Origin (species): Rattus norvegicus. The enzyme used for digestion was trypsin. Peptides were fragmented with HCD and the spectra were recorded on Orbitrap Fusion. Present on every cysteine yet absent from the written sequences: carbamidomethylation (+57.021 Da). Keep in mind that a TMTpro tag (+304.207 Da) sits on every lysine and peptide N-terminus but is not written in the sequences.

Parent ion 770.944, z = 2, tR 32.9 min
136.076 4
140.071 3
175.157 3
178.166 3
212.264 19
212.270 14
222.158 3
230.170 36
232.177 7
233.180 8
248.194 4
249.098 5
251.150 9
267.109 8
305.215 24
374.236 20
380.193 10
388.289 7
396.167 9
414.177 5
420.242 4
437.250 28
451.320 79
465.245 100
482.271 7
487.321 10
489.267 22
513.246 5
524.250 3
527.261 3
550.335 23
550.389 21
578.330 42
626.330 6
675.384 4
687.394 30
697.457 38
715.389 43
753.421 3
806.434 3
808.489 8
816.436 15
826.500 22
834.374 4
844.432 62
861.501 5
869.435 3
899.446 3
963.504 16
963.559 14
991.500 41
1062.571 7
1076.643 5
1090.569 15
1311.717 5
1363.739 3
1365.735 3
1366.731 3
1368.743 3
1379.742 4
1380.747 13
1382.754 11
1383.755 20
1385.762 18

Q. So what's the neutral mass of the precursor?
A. Subtract 1.00728 from the m/z and multiply the result by 2: 1539.873 Da.

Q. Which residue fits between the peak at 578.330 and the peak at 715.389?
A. The spacing of 137.059 matches histidine (H), whose residue mass is 137.059.

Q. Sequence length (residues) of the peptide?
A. Number of residues: 7.

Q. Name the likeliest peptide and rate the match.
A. CLHEFVK
Estimated confidence: 99%

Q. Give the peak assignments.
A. HE-18 internal = 249.098 | LH internal = 251.150 | HE internal = 267.109 | tag ion = 305.215 | LHE internal = 380.193 | HEF-18 internal = 396.167 | HEF internal = 414.177 | a1 = 437.250 | y1 = 451.320 | b1 = 465.245 | HEFV internal = 513.246 | LHEF internal = 527.261 | a2 = 550.335 | y2 = 550.389 | b2 = 578.330 | a3 = 687.394 | y3 = 697.457 | b3 = 715.389 | y4-18 = 808.489 | a4 = 816.436 | y4 = 826.500 | b4 = 844.432 | a5 = 963.504 | y5 = 963.559 | b5 = 991.500 | a6 = 1062.571 | y6 = 1076.643 | b6 = 1090.569

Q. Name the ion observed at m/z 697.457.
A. m/z 697.457 = y3; the last 3 residues (FVK), charge 1+.